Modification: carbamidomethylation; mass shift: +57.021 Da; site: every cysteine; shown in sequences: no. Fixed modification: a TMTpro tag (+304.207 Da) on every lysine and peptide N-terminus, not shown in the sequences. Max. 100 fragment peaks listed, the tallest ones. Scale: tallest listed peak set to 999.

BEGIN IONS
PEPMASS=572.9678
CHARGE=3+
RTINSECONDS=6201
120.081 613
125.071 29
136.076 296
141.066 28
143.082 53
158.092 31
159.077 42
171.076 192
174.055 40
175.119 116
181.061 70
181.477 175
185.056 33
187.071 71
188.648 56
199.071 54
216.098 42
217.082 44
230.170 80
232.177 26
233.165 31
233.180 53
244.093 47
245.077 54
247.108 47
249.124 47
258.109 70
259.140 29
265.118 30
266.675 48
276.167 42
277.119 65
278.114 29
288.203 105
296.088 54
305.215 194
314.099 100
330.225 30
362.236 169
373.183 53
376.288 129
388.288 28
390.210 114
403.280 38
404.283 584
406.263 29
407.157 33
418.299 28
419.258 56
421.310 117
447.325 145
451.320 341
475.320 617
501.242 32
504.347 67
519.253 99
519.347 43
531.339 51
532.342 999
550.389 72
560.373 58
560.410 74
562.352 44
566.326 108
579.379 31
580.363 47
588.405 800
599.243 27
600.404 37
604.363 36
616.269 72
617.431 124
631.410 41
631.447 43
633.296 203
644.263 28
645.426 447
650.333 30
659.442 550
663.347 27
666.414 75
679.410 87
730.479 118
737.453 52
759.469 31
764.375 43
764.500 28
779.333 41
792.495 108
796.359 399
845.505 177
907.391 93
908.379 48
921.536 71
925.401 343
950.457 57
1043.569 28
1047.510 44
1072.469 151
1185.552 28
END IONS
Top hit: VQIFEYNENTR (confidence 99%)
Elemental formula: C70[13C]7H118N18[15N]2O24; Calculated monoisotopic mass: 1715.8803 Da; Precursor mass error: +0.7 ppm; Observed mass: 1715.882 Da
Peak annotations: 175.12 y1 +R | 276.17 y2 +T | 390.21 y3 +N | 519.25 y4 +E | 633.30 y5 +N | 796.36 y6 +Y | 925.40 y7 +E | 1072.47 y8 +F | 1185.55 y9 +I | 404.28 b1 +V | 532.34 b2 +Q | 645.43 b3 +I | 792.50 b4 +F | 921.54 b5 +E | 158.09 y1-NH3 | 259.14 y2-NH3 | 373.18 y3-NH3 | 501.24 y4-H2O | 616.27 y5-NH3 | 779.33 y6-NH3 | 907.39 y7-H2O | 908.38 y7-NH3 | 376.29 a1 | 504.35 a2 | 617.43 a3 | 764.50 a4 | 216.10 internal NT | 244.09 internal NE | 249.12 internal FE-CO | 277.12 internal FE | 278.11 internal YN | 407.16 internal EYN | 120.08 imm(F) | 136.08 imm(Y) | 305.22 tag ion

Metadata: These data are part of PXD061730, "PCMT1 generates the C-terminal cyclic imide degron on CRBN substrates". Species listed for the study: Homo sapiens and Mus musculus. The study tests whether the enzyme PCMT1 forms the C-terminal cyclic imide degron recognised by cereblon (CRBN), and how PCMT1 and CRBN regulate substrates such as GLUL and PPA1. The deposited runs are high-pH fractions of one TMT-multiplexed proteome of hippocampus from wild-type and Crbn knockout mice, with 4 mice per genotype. The sample: run type: fraction series; material: hippocampus; tmt channels: wild type and Crbn knockout mice (4 each); fraction: 7. Digestion was done with trypsin. The spectra come from Orbitrap Eclipse, and fragmentation was by HCD.